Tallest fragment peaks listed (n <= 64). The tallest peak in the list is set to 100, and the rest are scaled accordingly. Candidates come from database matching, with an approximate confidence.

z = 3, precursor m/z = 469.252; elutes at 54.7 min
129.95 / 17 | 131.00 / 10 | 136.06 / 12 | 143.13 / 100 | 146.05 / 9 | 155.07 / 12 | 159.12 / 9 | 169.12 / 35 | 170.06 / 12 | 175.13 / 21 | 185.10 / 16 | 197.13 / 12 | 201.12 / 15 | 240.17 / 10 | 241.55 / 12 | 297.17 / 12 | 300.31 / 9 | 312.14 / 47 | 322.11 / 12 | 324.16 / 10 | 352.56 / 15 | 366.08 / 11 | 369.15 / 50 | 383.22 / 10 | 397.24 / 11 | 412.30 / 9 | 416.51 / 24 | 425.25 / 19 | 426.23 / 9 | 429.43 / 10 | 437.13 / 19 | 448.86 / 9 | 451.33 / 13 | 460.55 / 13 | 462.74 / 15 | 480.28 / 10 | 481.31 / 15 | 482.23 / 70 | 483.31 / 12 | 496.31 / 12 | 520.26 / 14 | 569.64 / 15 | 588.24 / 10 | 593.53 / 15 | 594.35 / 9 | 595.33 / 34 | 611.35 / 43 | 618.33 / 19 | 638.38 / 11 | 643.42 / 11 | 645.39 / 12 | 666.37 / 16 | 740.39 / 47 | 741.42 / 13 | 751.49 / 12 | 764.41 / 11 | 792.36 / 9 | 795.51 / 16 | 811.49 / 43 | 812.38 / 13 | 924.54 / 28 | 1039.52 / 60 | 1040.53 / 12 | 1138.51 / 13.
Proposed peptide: (cam)-LPVDLAEELGHR 90%
Mods: carbamidomethylation on the N-terminus; Theoretical neutral mass: 1404.7361 Da; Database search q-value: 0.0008; Protein match: Cyclin-dependent kinase inhibitor 2A (CDKN2A, P42771); Species: Homo sapiens; Residues the ladder does not order: D4-L5, E8-L9
Matched peaks:
143.13  a1
175.13  y1
185.10  y3++
240.17  a2
312.14  y2
369.15  y3
462.74  y8++ or b8++
482.23  b4 or y4
520.26  y9++
595.33  b5
611.35  y5
618.33  y11++
666.37  b6
740.39  y6
741.42  y6 13C
795.51  b7
811.49  y7
812.38  y7 13C
924.54  y8 or b8
1039.52  y9
1040.53  y9 13C
1138.51  y10

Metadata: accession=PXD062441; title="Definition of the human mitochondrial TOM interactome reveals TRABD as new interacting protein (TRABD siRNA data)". Sample source (organism): Homo sapiens. Sample conditions: strain: HEK293 Flp-In T-REx; material: whole cell lysate; medium: SILAC DMEM high glucose with 10% dialyzed FBS; time: 72 h after siRNA transfection; silac mix: TRABD siRNA versus non-targeting siRNA. Proteins were cut into peptides with trypsin. Acquisition: HCD on Orbitrap Ascend. The fragment scans are low resolution (about ±0.5 m/z).